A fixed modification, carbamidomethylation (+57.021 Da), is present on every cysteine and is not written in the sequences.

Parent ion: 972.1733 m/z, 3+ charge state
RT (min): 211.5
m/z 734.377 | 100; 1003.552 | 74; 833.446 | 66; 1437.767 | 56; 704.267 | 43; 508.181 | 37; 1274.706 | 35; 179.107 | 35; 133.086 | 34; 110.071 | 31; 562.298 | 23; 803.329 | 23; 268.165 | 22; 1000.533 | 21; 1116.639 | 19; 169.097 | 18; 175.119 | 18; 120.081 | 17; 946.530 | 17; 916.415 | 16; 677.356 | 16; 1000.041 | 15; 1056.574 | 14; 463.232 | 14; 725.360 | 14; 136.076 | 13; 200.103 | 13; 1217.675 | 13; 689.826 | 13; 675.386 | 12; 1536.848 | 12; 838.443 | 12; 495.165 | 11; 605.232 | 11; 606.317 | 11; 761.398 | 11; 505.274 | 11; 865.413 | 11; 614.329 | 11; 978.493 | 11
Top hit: [Carbamyl]-M[Oxidation]KGCPAVLPIDHVYGTLGIVGATTTQR (confidence 99%)
Matched intensity: 65% | Bond coverage: 15 of 26 | Order not shown by the fragments: M1-V7, P9-H12, T24-Q26
Fragment ions: 110.071: imm. H, 136.076: imm. Y, 169.097: internal PA, 175.119: y1, 268.165: internal PAV, 463.232: internal PIDH, 505.274: y4, 562.298: internal PIDHV, 606.317: y5, 677.356: y6, 689.826: b12++, 725.360: internal PIDHVY, 734.377: y7, 833.446: y8, 946.530: y9, 1000.041: y19++, 1003.552: y10, 1056.574: y20++, 1116.639: y11, 1217.675: y12, 1274.706: y13, 1437.767: y14, 1536.848: y15

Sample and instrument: The sample derives from Homo sapiens. The sample: material: breast tumour tissue (FFPE) spiked with super-SILAC mix. Spectra were acquired by HCD fragmentation.